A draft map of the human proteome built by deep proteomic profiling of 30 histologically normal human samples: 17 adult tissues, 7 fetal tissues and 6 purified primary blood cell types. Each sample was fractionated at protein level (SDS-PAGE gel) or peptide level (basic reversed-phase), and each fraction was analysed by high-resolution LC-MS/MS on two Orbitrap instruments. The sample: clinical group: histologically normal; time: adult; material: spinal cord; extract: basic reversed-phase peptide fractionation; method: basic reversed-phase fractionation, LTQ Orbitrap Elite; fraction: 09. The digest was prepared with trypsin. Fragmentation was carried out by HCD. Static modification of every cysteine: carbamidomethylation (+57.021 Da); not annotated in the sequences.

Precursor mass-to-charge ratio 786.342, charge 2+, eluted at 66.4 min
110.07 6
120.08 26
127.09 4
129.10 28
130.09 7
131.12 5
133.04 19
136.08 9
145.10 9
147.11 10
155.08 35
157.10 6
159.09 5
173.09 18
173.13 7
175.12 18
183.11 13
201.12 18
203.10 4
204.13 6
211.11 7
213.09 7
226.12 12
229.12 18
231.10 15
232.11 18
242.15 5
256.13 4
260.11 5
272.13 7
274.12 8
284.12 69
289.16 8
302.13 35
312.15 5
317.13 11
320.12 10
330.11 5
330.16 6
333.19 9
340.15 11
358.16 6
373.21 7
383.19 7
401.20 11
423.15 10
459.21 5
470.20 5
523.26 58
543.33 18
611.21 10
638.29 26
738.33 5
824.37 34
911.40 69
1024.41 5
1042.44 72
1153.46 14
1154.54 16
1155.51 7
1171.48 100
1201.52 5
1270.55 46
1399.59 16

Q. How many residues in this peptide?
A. Number of residues: 13.

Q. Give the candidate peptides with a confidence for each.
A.
- ATEVEMSWDSFNR [99%]

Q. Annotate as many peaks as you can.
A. y1 +R = 175.12, y2 +N = 289.16, y4 +SF = 523.26, y5 +D = 638.29, y6 +W = 824.37, y7 +S = 911.40, y8 +M = 1042.44, y9 +E = 1171.48, y10 +V = 1270.55, y11 +E = 1399.59, b2 +AT = 173.09, b3 +E = 302.13, b4 +V = 401.20, y2-NH3 = 272.13, b2-H2O = 155.08, b3-H2O = 284.12, b4-H2O = 383.19, a2 = 145.10, a4 = 373.21, internal-EV-CO = 201.12, internal-TE-CO = 203.10, internal-EV-H2O = 211.11, internal-TE-H2O = 213.09, internal-EV = 229.12, internal-TE = 231.10, internal-TEV-H2O = 312.15, internal-TEV = 330.16, internal-EVE-H2O = 340.15, internal-EVE = 358.16, internal-TEVE = 459.21, imm. F = 120.08, imm. W = 159.09